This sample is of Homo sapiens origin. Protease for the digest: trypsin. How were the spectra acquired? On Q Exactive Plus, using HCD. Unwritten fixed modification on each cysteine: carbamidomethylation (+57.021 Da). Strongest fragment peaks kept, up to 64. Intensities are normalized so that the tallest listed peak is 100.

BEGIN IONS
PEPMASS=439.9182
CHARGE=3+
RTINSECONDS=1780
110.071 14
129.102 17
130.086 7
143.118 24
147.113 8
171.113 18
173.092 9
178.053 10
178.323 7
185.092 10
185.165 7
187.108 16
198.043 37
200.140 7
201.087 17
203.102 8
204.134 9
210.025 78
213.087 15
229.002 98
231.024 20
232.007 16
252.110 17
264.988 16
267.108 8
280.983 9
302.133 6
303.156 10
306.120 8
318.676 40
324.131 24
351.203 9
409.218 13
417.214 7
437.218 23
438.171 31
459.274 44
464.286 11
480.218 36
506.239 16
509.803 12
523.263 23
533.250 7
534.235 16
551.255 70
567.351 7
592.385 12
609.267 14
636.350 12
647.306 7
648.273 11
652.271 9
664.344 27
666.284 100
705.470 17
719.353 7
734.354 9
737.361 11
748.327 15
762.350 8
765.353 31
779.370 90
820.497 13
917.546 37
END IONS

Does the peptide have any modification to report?
No.

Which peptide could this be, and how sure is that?
VAETPDIKLFGK (0.99)

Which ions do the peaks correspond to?
* 147.113 = y1+
* 204.134 = y2+
* 351.203 = y3+
* 464.286 = y4+
* 592.385 = y5+
* 705.470 = y6+
* 820.497 = y7+
* 917.546 = y8+
* 459.274 = y8++
* 509.803 = y9++
* 171.113 = b2+
* 129.102 = y1-H2O+
* 130.086 = y1-NH3+
* 187.108 = y2-NH3+
* 143.118 = a2+

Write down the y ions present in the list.
y1, y2, y3, y4, y5, y6, y7, y8 and y9.